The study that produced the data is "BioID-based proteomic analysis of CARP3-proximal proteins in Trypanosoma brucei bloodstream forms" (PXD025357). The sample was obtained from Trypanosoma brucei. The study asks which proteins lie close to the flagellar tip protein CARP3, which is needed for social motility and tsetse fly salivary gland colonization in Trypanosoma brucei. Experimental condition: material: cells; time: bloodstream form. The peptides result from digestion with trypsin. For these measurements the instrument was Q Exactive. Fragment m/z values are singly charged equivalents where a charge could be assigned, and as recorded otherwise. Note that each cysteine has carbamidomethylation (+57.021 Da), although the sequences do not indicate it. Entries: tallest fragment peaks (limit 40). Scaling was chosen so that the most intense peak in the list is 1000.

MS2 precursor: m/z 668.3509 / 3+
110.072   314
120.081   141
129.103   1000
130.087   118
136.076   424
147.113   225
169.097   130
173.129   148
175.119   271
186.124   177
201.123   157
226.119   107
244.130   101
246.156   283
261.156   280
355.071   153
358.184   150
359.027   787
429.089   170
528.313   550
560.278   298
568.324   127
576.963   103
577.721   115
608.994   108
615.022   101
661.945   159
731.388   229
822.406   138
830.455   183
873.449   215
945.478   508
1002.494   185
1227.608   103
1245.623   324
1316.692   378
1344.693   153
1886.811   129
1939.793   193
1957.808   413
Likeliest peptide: SNRPIYVDGKDVMPAVNK, probability 99%
Modified residues: none; Error: +0.1 ppm; Intensity explained: 58%; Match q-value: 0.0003; Measured neutral mass: 2002.031 Da
Fragment assignments:
m/z 129.103: y1-18
m/z 130.087: y1-17
m/z 136.076: imm. Y
m/z 147.113: y1
m/z 169.097: internal PA
m/z 186.124: internal GK
m/z 244.130: y2-17
m/z 261.156: y2
m/z 358.184: b3
m/z 528.313: y5
m/z 568.324: b5
m/z 731.388: b6
m/z 822.406: b15^2
m/z 830.455: b7
m/z 873.449: y8
m/z 945.478: b8
m/z 1002.494: b9
m/z 1227.608: b11-18
m/z 1245.623: b11
m/z 1316.692: a12
m/z 1344.693: b12